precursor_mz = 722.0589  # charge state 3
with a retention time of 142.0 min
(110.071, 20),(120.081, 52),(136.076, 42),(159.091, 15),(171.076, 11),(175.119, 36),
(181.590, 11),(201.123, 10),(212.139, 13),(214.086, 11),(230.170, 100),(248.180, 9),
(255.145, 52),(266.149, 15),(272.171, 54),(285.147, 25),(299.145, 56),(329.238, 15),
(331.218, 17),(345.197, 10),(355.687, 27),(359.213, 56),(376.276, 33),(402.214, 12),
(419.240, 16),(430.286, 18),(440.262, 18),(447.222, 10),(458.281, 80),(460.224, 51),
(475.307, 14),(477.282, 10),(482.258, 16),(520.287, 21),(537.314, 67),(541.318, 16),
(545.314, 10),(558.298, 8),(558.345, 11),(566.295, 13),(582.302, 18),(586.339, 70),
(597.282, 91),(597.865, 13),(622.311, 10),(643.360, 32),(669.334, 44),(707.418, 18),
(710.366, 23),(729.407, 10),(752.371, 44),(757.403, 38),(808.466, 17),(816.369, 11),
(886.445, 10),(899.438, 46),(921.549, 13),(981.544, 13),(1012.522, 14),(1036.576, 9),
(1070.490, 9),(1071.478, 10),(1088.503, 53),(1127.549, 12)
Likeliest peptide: (tmt)-DN(deam)HLLGTFDLTGIPPAPR
Chance of being right: 99%
Chemical formula: C95[13C]4H155N24[15N]O29; Calculated monoisotopic mass: 2163.1527 Da; Error: +1.0 ppm; Cleavages seen: 12 of 17; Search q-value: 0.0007; Measured neutral mass: 2163.155 Da; Order not fixed by the main ion series: L5-F8, G12-I13, P15-A16
Assignments:
- 110.07: H immonium
- 120.08: F immonium
- 175.12: y_1
- 230.17: tag ion
- 255.15: y_2-17
- 266.15: internal-PPA
- 272.17: y_2
- 299.15: b_3^2+
- 345.20: b_1
- 355.69: b_4^2+
- 440.26: y_4
- 460.22: b_2
- 482.26: b_7-18^2+
- 520.29: y_5-17
- 537.31: y_5
- 597.28: b_3
- 622.31: b_9^2+
- 707.42: y_7
- 710.37: b_4
- 808.47: y_8
- 921.55: y_9
- 1036.58: y_10

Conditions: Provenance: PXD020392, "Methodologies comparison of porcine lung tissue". The sample was sourced from Sus scrofa domesticus. Sample conditions: material: lung tissue; tmt mix: control and hydrogen sulfide inhalation lung samples; fraction: fraction 4. Protease used: trypsin. Run on Orbitrap Fusion Lumos, fragmented with HCD.